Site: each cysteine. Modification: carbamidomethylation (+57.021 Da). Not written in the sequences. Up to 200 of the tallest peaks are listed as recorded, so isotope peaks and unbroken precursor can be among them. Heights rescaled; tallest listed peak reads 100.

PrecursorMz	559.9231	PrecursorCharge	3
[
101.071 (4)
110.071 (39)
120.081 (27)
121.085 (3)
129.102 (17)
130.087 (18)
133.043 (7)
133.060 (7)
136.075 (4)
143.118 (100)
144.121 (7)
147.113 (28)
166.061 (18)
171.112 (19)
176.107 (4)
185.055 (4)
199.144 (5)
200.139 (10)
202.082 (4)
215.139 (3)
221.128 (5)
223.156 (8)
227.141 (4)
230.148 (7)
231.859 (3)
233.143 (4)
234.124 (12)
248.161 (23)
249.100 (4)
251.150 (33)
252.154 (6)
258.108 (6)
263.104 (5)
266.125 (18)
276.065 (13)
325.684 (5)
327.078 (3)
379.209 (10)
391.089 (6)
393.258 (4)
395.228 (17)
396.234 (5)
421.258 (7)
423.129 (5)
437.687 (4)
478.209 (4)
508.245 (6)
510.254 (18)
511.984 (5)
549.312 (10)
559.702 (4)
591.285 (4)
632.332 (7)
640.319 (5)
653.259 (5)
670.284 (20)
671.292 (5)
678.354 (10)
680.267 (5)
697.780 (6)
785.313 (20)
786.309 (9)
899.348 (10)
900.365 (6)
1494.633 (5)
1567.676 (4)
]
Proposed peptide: GLIHQETNDCDFTK (prob. 0.99)
Modifications: only the fixed ones
Formula: C70H108N20O26S
Precursor error: +0.6 ppm
Bonds covered: 12 of 13
Neutral mass: 1676.747 Da
Peptide ends: one end was not made by the enzyme
Ion assignments:
  147.113 y1
  248.161 y2
  395.228 y3
  510.254 y4
  670.284 y5
  785.313 y6
  899.348 y7
  697.780 y11^2
  171.112 b2
  421.258 b4
  549.312 b5
  678.354 b6
  129.102 y1-H2O
  130.087 y1-NH3
  230.148 y2-H2O
  653.259 y5-NH3
  143.118 a2
  393.258 a4
  223.156 internal IH-CO
  251.150 internal IH
  258.108 internal QE
  263.104 internal DF
  266.125 internal HQ
  276.065 internal DC
  379.209 internal IHQ
  391.089 internal DCD
  423.129 internal CDF
  101.071 imm Q
  110.071 imm H
  120.081 imm F
  133.043 imm C(cam)
  121.085 imm F M+1
  144.121 a2 M+1
  252.154 internal IH M+1
  396.234 y3 M+1
  671.292 y5 M+1

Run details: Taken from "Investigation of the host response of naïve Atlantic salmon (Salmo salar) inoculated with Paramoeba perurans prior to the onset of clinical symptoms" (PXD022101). The sample is from Salmo salar. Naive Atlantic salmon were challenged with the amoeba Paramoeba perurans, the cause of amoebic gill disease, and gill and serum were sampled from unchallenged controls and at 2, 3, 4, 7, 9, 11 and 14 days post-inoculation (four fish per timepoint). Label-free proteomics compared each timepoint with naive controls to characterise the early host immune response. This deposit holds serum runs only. Sample conditions: material: blood serum. Protease: trypsin. Measured on Q Exactive (HCD).